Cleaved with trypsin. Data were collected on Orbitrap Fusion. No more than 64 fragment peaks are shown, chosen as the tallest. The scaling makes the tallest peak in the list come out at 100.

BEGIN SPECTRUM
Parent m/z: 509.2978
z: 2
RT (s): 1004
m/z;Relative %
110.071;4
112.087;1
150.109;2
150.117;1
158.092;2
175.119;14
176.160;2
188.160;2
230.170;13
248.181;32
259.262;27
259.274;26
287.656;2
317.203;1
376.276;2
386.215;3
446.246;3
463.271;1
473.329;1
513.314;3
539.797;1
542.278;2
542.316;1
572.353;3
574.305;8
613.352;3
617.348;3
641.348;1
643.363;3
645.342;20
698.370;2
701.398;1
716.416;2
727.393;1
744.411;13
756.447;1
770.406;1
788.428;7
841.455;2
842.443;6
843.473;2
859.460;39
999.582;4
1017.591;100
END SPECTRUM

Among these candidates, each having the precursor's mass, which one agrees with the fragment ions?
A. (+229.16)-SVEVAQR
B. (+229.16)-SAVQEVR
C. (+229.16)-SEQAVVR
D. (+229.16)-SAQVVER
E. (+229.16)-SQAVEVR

C; (+229.16)-SEQAVVR.

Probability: 0.99
Fragment ions:
112.087,imm(R-NH3)
158.092,y1-NH3
175.119,y1
230.170,intact tag
317.203,b1
446.246,b2
572.353,y5
574.305,b3
617.348,a4
645.342,b4
701.398,y6
716.416,a5
744.411,b5
843.473,b6
1017.591,prec